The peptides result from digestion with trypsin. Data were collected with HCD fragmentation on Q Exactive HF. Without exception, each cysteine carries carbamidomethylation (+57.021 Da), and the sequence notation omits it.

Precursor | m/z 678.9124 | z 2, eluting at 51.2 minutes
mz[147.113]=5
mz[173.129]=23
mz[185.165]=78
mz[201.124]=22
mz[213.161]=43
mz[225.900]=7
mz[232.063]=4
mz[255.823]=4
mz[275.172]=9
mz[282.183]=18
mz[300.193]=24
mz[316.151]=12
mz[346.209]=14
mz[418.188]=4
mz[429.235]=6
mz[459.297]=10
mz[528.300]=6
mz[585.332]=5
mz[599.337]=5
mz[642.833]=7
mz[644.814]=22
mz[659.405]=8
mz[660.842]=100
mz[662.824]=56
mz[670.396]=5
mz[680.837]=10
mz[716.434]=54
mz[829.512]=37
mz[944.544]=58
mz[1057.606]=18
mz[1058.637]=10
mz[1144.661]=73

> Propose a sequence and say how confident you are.
#1 VLSLDLGSLLAGAK	99%

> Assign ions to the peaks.
y1 147.113, y3 275.172, y4 346.209, y5 459.297, y7 659.405, y8 716.434, y9 829.512, y10 944.544, y12 1144.661, b2 213.161, b3 300.193, b5 528.300, y2-17 201.124, b3-18 282.183, a2 185.165, precursor-17(2+) 670.396, internal-SLD 316.151, internal-LSLD 429.235

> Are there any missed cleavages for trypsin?
No missed sites.

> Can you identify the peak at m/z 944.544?
Assignment for m/z 944.544: y10, i.e. the last 10 residues (DLGSLLAGAK), charge 1+.

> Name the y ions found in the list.
y1, y3, y4, y5, y7, y8, y9, y10 and y12.

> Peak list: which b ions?
b2, b3 and b5.